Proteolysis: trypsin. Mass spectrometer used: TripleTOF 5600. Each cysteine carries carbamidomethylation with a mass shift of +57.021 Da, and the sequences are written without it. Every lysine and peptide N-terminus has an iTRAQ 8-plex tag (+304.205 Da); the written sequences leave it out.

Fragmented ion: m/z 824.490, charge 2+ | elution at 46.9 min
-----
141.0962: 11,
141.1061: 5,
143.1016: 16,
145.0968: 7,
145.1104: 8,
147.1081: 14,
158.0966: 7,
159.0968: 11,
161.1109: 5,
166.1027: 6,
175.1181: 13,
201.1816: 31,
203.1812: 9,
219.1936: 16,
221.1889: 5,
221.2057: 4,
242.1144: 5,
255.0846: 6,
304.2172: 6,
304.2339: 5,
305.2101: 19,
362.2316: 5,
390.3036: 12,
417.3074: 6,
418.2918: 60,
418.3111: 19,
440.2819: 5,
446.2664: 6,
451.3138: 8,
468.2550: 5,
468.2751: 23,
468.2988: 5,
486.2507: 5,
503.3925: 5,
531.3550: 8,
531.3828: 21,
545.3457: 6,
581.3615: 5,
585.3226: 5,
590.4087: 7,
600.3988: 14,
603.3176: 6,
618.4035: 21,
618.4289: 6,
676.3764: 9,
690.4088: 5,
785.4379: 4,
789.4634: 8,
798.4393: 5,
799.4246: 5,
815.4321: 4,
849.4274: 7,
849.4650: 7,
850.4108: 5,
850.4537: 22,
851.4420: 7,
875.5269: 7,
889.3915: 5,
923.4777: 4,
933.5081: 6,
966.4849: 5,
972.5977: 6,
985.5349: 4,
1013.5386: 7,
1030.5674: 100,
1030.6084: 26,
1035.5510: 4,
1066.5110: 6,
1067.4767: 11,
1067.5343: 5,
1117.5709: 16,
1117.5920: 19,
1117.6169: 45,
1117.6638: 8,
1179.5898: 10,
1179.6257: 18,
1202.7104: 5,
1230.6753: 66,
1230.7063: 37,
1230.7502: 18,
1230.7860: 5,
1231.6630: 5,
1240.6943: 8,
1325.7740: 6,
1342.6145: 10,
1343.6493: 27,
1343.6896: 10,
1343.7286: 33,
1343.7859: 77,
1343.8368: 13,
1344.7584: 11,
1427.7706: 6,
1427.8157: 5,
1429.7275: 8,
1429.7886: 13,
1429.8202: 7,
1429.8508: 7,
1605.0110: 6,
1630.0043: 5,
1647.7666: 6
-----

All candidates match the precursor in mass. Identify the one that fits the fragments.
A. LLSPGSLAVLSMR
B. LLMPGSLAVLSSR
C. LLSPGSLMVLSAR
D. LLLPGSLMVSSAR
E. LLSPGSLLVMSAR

Which one? C, LLSPGSLMVLSAR.

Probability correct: 99%
Matched peaks:
175.1181: y1
446.2664: y4
545.3457: y5
676.3764: y6
789.4634: y7
933.5081: y9
1030.5674: y10
1117.5920: y11
1230.6753: y12
418.2918: b1
531.3828: b2
618.4035: b3
972.5977: b7
1202.7104: b9
1013.5386: y10-NH3
600.3988: b3-H2O
390.3036: a1
503.3925: a2
590.4087: a3
242.1144: int SPG
305.2101: tag ion